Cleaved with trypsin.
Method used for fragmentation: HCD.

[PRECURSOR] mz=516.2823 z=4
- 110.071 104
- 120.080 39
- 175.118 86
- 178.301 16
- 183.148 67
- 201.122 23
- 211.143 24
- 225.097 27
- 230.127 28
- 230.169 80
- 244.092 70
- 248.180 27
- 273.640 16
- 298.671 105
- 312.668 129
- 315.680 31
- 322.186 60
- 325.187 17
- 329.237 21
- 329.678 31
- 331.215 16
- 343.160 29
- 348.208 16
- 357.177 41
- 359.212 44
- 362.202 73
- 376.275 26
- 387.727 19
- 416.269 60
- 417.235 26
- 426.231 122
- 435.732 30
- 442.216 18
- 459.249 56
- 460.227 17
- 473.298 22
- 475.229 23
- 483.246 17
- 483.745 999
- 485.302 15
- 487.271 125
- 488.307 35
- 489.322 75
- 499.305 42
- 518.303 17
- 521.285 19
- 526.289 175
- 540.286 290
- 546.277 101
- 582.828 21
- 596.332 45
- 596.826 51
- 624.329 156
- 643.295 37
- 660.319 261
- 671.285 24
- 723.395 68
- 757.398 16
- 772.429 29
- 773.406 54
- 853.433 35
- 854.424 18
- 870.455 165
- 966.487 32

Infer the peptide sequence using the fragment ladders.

For the precursor at m/z 516.2823 in charge state 4+, the neutral mass is 2061.100 Da.

y series, C-terminal residue first, counted from water plus a proton (19.018):
y1 175.118: +156.100 = R
y2 322.186: +147.068 = F
y3 459.249: +137.063 = H
y4 546.277: +87.028 = S
y5 660.319: +114.042 = N
y6 773.406: +113.087 = L/I
y7 870.455: +97.049 = P
Remainder from the last y ion to MH+: 1191.65 = an unread stretch

b series, N-terminal residue first, counted from a proton (1.007):
b1 359.212: +358.205 = E with the terminal +229.16
b2 487.271: +128.059 = Q
b3 624.329: +137.058 = H
b4 723.395: +99.066 = V
b6 966.487: +243.092 = a gap consistent with D + Q, or E + N, or G + W

b 966.487 plus y 870.455 differs from the neutral mass plus two protons by 226.17 = possibly L/I + L/I

These steps get as far as (+229.16)-EQHV(243.092 Da)(226.17 Da)PLNSHFR, leaving the gaps open. L is written for L/I.

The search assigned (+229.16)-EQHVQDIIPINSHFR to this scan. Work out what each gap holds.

Gap 243.092 -> QD (243.086)
Gap 226.17 -> II (226.168)
Peptide mass: 2061.096 Da (calculated).

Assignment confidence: firm, 99%
Peak annotations:
483.75: b6^2
540.29: b7^2
660.32: y5
870.46: y7
624.33: b3
312.67: b3^2
487.27: b2
426.23: b5^2
110.07: imm(H)
546.28: y4
175.12: y1
230.17: intact tag
362.20: b4^2
244.09: internal QD
723.40: b4
183.15: internal IP-CO
322.19: y2
459.25: y3
773.41: y6
596.83: b8^2
596.33: a3
359.21: b1
357.18: internal QDI
120.08: imm(F)
643.30: y5-NH3
853.43: y7-NH3
966.49: b6
435.73: y7^2
343.16: internal VQD
230.13: y3^2
225.10: internal SH
211.14: internal IP
475.23: b6-NH3^2
442.22: y3-NH3
325.19: internal PIN
273.64: y4^2
331.22: a1